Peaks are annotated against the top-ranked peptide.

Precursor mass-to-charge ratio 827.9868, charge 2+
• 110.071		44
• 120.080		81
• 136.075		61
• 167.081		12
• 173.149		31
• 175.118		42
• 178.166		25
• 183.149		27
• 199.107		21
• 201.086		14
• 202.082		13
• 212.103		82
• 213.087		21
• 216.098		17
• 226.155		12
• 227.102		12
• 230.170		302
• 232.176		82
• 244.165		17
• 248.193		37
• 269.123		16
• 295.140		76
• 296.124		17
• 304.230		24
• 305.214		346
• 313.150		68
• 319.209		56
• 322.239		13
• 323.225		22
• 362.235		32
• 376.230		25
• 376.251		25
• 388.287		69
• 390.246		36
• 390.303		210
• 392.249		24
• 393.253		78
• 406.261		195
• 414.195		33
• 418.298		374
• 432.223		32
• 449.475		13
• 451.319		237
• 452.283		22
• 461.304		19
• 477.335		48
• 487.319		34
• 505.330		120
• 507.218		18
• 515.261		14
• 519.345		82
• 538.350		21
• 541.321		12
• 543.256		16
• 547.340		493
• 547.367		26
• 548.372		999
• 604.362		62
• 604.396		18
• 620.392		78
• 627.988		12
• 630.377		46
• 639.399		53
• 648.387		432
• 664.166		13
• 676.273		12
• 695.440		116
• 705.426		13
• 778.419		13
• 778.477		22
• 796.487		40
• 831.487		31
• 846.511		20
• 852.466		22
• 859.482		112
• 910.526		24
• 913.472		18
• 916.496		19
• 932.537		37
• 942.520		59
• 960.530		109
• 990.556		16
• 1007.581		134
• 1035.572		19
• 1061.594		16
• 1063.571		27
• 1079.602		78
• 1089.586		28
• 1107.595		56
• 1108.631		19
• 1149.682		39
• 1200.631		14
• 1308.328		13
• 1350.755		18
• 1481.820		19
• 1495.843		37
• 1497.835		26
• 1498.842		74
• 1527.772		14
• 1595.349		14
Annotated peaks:
* 451.319 = y(1)
* 548.372 = y(2)
* 695.440 = y(3)
* 796.487 = y(4)
* 910.526 = y(5)
* 1007.581 = y(6)
* 1108.631 = y(7)
* 418.298 = b(1)
* 547.340 = b(2)
* 648.387 = b(3)
* 859.482 = b(5)
* 960.530 = b(6)
* 1107.595 = b(7)
* 778.477 = y(4)-H2O
* 990.556 = y(6)-NH3
* 630.377 = b(3)-H2O
* 942.520 = b(6)-H2O
* 1089.586 = b(7)-H2O
* 390.303 = a(1)
* 519.345 = a(2)
* 620.392 = a(3)
* 831.487 = a(5)
* 932.537 = a(6)
* 1079.602 = a(7)
* 199.107 = int. TP
* 212.103 = int. PN
* 216.098 = int. NT
* 295.140 = int. TPN-H2O
* 313.150 = int. TPN
* 414.195 = int. TPNT
* 120.080 = imm(F)
* 305.214 = intact tag
Possible identities: {"[TMTpro]-LETPNTFPK[TMTpro]": "firm"}
Elemental formula: C64[13C]14H125N13[15N]4O21; Error: +0.2 ppm; Bonds covered: 8 of 8; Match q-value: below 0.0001; Source protein: Nucleolar and coiled-body phosphoprotein 1 (Nolc1, E9Q5C9); Location: 608-616; Species: Mus musculus

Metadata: The specimen is from Mus musculus. The sample: material: chondrocytes; extract: total protein (unenriched); fraction: 09. Proteins were cut into peptides with trypsin. The experiment used Orbitrap Fusion Lumos as its mass spectrometer.